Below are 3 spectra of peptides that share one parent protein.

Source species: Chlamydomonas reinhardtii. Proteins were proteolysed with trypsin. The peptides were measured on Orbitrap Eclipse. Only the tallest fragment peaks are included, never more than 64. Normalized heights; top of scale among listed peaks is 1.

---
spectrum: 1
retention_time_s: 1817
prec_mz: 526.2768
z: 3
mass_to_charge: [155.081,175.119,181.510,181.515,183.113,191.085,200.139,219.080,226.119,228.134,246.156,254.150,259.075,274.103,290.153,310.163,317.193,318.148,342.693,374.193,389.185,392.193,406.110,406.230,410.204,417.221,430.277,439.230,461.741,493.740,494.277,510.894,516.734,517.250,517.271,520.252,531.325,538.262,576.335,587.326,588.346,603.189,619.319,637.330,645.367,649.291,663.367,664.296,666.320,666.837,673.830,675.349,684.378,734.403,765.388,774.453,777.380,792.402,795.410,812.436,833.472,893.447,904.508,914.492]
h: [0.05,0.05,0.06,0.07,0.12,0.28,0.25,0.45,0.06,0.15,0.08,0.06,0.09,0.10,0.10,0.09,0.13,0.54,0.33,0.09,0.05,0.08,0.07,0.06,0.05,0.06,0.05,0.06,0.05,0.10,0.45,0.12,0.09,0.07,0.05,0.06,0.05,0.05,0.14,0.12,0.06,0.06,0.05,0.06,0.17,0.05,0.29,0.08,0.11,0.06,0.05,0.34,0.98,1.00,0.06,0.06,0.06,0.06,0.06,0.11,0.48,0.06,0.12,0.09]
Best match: QVPGGPTQQPGIQNR
Conf.: confident
Peak identities: 175.119 [y1 +R], 417.221 [y3 +QN], 587.326 [y5 +GI], 684.378 [y6 +P], 342.693 [y6(2+)], 812.436 [y7 +Q], 675.349 [y13(2+)], 228.134 [b2 +QV], 439.230 [b5 +PGG], 637.330 [b7 +PT], 765.388 [b8 +Q], 893.447 [b9 +Q], 795.410 [y7-NH3], 666.837 [y13-NH3(2+)], 619.319 [b7-H2O], 200.139 [a2], 254.150 [VPG internal], 410.204 [PGGPT internal], 538.262 [PGGPTQ internal]

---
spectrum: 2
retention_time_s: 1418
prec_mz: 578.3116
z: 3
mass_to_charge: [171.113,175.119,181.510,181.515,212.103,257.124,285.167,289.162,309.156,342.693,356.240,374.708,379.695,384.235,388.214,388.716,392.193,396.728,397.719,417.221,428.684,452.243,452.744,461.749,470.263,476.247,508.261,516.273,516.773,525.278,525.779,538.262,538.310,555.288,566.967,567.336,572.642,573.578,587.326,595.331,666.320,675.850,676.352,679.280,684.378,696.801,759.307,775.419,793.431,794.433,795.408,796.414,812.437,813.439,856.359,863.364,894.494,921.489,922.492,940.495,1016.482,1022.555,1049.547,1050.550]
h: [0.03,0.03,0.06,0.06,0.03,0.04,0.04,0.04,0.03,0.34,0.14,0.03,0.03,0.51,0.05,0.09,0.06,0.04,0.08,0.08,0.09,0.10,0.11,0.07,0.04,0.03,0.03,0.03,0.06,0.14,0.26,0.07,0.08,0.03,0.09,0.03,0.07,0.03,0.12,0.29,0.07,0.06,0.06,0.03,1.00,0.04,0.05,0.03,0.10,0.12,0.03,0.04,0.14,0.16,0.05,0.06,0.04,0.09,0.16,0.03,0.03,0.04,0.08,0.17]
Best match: RQVPGGPTQQPGIQNR
Conf.: confident
Peak identities: 175.119 [y1 +R], 289.162 [y2 +N], 417.221 [y3 +Q], 587.326 [y5 +GI], 684.378 [y6 +P], 342.693 [y6(2+)], 812.437 [y7 +Q], 940.495 [y8 +Q], 285.167 [b2 +RQ], 384.235 [b3 +V], 538.310 [b5 +PG], 595.331 [b6 +G], 793.431 [b8 +PT], 921.489 [b9 +Q], 1049.547 [b10 +Q], 525.278 [b10(2+)], 795.408 [y7-NH3], 775.419 [b8-H2O], 388.214 [b8-H2O(2+)], 452.243 [b9-H2O(2+)], 516.273 [b10-H2O(2+)], 356.240 [a3], 567.336 [a6], 171.113 [GI internal], 212.103 [PGG internal], 257.124 [QQ internal], 309.156 [PGGP internal], 538.262 [PGGPTQ internal], 452.744 [b9-H2O(2+) M+1]

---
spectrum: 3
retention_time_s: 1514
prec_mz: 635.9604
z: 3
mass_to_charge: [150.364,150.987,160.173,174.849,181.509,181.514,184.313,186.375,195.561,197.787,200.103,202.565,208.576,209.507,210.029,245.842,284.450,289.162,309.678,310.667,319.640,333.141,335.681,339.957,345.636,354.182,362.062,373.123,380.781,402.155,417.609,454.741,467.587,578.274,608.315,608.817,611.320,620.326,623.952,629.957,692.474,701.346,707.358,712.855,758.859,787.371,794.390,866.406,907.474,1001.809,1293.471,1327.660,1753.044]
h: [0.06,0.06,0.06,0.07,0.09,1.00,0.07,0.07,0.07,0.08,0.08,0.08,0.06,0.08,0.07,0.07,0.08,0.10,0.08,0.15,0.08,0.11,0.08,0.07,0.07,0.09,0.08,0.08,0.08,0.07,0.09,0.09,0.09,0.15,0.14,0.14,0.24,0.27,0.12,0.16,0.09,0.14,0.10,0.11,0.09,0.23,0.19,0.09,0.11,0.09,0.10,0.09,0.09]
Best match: SSGTGDEGPGPGLSSPPHNR
Conf.: confident
Peak identities: 289.162 [y2 +NR], 620.326 [y5 +PPH], 310.667 [y5(2+)], 707.358 [y6 +S], 354.182 [y6(2+)], 794.390 [y7 +S], 907.474 [y8 +L], 608.315 [y12(2+)], 701.346 [y14(2+) +EG], 758.859 [y15(2+) +D], 787.371 [y16(2+) +G], 866.406 [y18(2+) +GT], 333.141 [b4], 629.957 [p-H2O(3+)], 608.817 [y12(2+) M+1]

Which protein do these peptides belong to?
Uncharacterized protein (CHLRE_07g352500v5, A0A2K3DLD3).